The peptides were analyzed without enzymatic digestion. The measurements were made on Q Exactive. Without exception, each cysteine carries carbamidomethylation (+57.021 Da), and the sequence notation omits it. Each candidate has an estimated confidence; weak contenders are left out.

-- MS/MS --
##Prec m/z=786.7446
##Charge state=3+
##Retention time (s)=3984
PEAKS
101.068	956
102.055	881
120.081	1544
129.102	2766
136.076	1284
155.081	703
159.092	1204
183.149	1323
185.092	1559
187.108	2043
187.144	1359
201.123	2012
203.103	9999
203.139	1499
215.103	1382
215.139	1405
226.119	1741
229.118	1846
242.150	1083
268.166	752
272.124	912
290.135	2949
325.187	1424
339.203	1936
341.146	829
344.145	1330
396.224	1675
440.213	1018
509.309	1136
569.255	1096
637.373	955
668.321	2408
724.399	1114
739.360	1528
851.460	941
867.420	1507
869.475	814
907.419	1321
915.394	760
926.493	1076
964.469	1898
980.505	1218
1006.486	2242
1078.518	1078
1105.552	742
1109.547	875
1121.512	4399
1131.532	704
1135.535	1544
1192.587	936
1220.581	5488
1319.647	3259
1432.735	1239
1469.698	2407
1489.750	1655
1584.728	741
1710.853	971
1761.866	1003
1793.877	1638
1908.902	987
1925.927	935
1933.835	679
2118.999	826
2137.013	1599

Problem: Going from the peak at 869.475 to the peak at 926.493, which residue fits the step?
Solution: Gap: 57.018 | Match: glycine (G) | Residue mass: 57.021

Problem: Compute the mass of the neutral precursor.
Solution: The neutral mass is 2357.212 Da, from (m/z − 1.00728) × 3.

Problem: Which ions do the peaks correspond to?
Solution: 203.103: y2 +PS, 290.135: y3 +S, 869.475: y8, 926.493: y9 +G, 215.103: b2 +DV, 272.124: b3 +G, 907.419: b8, 1006.486: b9 +V, 1121.512: b10 +D, 1220.581: b11 +V, 1319.647: b12 +V, 1432.735: b13 +L, 1489.750: b14 +G, 185.092: y2-H2O, 851.460: y8-H2O, 341.146: b4-H2O, 187.108: a2, 1192.587: a11, 155.081: internal GP, 242.150: internal IQ, 268.166: internal LGP, 339.203: internal PIQ, 396.224: internal GPIQ, 102.055: imm(E), 136.076: imm(Y)

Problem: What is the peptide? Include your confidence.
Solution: {"DVGSYQEKVDVVLGPIQLQSPS": "99%"}

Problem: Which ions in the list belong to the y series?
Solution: y2, y3, y8 and y9.

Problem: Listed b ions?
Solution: b2, b3, b8, b9, b10, b11, b12, b13 and b14.

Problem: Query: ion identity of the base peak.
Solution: The signal at m/z 203.103 is annotated y2: the last 2 residues (PS), charge 1+.

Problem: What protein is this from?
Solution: Scavenger receptor cysteine-rich domain-containing protein DMBT1 (Dmbt1, Q60997), residues 2003 to 2024.